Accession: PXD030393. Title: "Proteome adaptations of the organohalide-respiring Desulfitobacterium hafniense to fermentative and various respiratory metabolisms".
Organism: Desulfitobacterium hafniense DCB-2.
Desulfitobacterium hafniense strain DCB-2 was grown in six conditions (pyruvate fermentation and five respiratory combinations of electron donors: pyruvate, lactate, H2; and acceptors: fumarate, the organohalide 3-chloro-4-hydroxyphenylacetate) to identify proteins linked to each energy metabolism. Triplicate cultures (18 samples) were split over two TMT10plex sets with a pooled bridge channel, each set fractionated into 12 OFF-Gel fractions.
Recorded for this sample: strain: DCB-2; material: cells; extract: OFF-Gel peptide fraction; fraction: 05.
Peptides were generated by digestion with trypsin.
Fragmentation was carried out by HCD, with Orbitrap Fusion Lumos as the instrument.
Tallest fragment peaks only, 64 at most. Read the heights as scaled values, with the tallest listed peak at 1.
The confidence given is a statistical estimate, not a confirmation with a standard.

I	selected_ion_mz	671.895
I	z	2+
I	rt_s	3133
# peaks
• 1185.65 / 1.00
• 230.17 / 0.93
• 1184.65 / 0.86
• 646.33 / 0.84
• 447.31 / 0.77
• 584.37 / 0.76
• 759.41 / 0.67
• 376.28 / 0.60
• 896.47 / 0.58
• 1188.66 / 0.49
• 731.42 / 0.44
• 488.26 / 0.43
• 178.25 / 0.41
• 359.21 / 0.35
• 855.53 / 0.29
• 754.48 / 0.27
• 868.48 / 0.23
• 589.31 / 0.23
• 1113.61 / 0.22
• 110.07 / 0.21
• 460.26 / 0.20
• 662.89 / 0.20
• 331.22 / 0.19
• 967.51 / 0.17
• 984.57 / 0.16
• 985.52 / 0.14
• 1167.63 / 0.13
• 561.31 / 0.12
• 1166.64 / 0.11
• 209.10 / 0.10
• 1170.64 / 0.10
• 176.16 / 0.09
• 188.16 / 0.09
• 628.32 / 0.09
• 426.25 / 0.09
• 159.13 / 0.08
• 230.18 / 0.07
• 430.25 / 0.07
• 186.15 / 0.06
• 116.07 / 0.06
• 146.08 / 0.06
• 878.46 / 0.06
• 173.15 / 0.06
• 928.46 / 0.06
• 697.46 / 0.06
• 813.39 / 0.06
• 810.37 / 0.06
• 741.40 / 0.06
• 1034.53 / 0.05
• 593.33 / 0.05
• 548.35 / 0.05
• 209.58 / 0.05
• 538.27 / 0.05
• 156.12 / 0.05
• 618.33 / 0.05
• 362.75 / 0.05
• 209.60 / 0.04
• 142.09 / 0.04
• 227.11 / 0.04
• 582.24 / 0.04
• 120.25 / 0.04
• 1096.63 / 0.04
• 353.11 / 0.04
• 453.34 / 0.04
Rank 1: (tmt)-EETGIHAK(tmt)
Reliability: 99%
Other contenders: none
Modifications: a TMT 6/10/11-plex tag on the N-terminus and a TMT 6/10/11-plex tag on K8
Molecular formula: C53[13C]8H101N13[15N]2O18
Matched intensity: 64%
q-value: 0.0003
Protein match: NUDIX hydrolase (Dhaf_0380, B8G1S4)
Position in protein: 93-100
Taxon: Desulfitobacterium hafniense
Residues the ladder does not order: none
Ion assignments: y(1) = 376.28, y(2) = 447.31, y(3) = 584.37, y(4) = 697.46, y(5) = 754.48, y(6) = 855.53, y(7) = 984.57, b(1) = 359.21, b(2) = 488.26, b(3) = 589.31, b(4) = 646.33, b(5) = 759.41, b(6) = 896.47, b(7) = 967.51, b(4)-H2O = 628.32, b(5)-H2O = 741.40, b(6)-H2O = 878.46, a(1) = 331.22, a(2) = 460.26, a(3) = 561.31, a(4) = 618.33, a(5) = 731.42, a(6) = 868.48, precursor-H2O(2+) = 662.89, internal-HA = 209.10, immonium H = 110.07, cleaved tag = 230.17